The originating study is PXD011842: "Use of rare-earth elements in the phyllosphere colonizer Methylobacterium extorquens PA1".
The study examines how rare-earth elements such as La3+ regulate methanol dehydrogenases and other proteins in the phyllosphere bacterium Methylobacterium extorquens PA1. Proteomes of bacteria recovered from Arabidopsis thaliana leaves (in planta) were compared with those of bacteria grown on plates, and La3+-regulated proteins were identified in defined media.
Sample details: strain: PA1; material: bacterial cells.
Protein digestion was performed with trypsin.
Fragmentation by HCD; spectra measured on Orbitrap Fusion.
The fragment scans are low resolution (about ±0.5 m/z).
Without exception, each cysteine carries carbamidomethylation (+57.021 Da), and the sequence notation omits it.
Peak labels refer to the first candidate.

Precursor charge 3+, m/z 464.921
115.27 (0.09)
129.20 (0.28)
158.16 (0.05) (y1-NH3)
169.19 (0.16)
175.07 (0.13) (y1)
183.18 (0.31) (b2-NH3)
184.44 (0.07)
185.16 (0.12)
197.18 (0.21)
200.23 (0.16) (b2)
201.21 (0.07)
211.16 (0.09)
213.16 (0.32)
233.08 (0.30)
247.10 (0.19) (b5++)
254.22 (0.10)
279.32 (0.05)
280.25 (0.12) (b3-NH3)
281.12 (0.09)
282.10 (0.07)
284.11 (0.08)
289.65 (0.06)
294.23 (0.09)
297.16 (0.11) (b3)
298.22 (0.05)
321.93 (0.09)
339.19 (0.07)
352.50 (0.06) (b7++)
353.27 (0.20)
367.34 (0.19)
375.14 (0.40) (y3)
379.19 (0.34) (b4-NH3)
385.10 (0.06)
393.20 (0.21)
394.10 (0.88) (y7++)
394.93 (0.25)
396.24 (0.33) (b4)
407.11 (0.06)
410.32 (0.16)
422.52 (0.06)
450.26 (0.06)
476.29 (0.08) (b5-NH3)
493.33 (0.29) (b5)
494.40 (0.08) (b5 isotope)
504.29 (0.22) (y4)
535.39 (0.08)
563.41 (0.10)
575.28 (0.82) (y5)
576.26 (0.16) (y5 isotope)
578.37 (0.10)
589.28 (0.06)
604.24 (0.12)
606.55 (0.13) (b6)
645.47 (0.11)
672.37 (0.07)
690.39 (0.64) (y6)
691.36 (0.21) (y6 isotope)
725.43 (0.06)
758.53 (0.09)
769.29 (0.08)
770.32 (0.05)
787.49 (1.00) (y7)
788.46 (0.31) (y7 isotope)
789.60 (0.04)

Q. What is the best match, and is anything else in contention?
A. AKPVPIPDAEAER
Match confidence: 0.99
Competing matches: n/a

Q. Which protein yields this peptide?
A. Transcription termination/antitermination protein NusG (nusG, A0A1S1P0P0), residues 94 to 106.

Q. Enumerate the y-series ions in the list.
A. y1, y3, y4, y5, y6 and y7.

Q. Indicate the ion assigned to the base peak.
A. The peak at m/z 787.49 is assigned to y7, which represents the last 7 residues (PDAEAER), charge 1+.

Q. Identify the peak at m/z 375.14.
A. m/z 375.14 is due to y3, that is, the last 3 residues (AER), charge 1+.